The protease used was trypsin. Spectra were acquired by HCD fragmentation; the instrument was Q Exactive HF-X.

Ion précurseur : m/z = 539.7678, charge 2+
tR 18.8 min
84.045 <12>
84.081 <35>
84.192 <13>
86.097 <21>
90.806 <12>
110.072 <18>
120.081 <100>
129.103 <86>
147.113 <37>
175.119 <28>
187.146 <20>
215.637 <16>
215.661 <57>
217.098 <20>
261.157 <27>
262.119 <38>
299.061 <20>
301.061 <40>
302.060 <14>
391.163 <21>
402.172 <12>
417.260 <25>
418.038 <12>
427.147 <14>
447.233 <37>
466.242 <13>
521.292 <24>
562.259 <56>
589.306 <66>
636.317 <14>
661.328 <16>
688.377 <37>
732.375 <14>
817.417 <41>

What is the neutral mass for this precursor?
That works out to 1077.521 Da: (m/z − 1.00728) × 2.

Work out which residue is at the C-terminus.
Residue: arginine (R).

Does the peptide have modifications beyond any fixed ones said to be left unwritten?
No, none to report.

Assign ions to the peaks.
175.119 is y1, 417.260 is y3, 589.306 is y5, 688.377 is y6, 817.417 is y7, 262.119 is b2, 391.163 is b3, 84.045 is imm(E-H2O), 84.081 is imm(K-NH3), 120.081 is imm(F)

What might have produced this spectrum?
FNEVGDKNR
ID confidence: 0.99
Competing matches: none

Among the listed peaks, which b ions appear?
b2 and b3.

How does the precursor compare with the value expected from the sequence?
From the calculated m/z, 539.7674, an error of +0.7 ppm follows.